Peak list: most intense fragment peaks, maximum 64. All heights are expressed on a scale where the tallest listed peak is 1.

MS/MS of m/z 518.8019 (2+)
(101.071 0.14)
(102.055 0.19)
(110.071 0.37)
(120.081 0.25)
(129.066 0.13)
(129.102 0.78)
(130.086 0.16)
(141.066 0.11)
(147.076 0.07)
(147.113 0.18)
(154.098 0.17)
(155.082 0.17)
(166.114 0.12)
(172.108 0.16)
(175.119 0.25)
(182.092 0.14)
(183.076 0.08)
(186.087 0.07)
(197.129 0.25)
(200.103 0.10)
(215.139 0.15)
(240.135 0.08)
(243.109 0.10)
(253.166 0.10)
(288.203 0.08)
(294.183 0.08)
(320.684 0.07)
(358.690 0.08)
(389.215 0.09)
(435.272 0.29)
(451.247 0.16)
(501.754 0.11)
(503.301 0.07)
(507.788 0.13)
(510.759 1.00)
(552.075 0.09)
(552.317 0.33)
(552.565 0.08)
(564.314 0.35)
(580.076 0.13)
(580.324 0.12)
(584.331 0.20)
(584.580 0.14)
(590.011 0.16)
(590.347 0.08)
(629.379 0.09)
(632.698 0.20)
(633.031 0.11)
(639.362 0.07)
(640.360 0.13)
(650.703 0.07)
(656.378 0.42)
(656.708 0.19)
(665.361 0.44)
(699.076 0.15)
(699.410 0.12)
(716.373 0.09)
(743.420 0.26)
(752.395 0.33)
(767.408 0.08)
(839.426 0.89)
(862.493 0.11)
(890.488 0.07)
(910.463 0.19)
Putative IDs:
1. IRPVYNFK [90%]
Chemical formula: C50H77N13O11 | Calculated mass: 1035.5866 Da | Error: +2.6 ppm | Bonds covered: 4 of 7 | Source protein: 3'-phosphate/5'-hydroxy nucleic acid ligase (Amuc_0909, B2UQK6) | Residues: 361-368 | Species: Akkermansia muciniphila
Fragment matches: 147.113 y1, 294.183 y2, 767.408 y6, 629.379 b5, 743.420 b6, 890.488 b7, 129.102 y1-H2O, 130.086 y1-NH3, 253.166 b2-NH3, 862.493 a7, 120.081 imm F
Likely also present: QASSTEFLR, 2+, precursor 519.76. Ions: 175.119 y1, 200.103 b2, 288.203 y2, 435.272 y3, 564.314 y4, 665.361 y5, 752.395 y6, 839.426 y7, 910.463 y8

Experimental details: The sample under study is from Akkermansia muciniphila ATCC BAA-835. Sample conditions: strain: MucT (ATCC BAA-835); material: cells; medium: basal medium; treatment: vehicle control; time: 12 h. Digested with trypsin. Instrument used: Orbitrap Exploris 480. Fragmentation used: HCD.